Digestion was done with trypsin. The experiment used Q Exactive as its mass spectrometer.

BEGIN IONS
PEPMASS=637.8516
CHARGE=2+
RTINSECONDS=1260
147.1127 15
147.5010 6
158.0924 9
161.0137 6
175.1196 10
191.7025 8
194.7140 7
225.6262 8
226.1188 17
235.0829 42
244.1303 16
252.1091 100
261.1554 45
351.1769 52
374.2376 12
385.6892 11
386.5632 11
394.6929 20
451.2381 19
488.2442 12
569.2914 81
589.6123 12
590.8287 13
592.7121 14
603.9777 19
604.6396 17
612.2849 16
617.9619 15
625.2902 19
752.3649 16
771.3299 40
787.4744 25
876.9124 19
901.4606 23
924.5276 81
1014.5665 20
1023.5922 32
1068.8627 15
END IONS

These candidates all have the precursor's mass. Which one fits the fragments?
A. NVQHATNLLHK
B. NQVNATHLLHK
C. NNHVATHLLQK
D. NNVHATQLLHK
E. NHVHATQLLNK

NHVHATQLLNK, candidate E. In terms of matched b and y ions, the counts are 1 for A, 1 for B, 1 for C, 1 for D and 11 for E.

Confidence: 99%
Annotation:
- b2, 252.1091
- y8, 924.5276
- b3, 351.1769
- y2, 261.1554
- b2-NH3, 235.0829
- y9, 1023.5922
- y7, 787.4744
- b8, 901.4606
- b7++, 394.6929
- b8++, 451.2381
- y2-NH3, 244.1303
- y1, 147.1127
- y3, 374.2376
- b7-H2O++, 385.6892